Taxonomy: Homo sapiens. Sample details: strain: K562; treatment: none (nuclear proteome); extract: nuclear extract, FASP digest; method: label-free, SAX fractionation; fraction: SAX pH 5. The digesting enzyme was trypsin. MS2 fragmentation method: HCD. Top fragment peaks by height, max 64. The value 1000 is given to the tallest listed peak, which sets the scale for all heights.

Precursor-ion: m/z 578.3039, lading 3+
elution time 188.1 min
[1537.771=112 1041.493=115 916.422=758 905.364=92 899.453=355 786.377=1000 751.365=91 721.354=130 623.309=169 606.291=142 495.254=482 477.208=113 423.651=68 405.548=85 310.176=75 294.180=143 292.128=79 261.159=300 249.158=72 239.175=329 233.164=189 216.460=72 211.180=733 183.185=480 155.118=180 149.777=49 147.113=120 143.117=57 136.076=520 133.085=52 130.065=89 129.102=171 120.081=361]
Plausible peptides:
* IFLTDMIIYQGQYK (0.99)
Mods: none; Chemical formula: C82H125N17O22S; Explained intensity: 54%; Protein match: Integrator complex subunit 10 (INTS10, Q9NVR2); Protein positions: 450-463; Order not shown by the fragments: I1-F2, L3-M6, G11-Q12
Marked peaks: Imm-F 120.081, y1-H2O 129.102, Imm-Y 136.076, y1 147.113, a2 233.164, b2 261.159, int. YQ 292.128, y2 310.176, int. YQGQ 477.208, y4 495.254, y5-NH3 606.291, y5 623.309, b6 721.354, y6 786.377, y7 899.453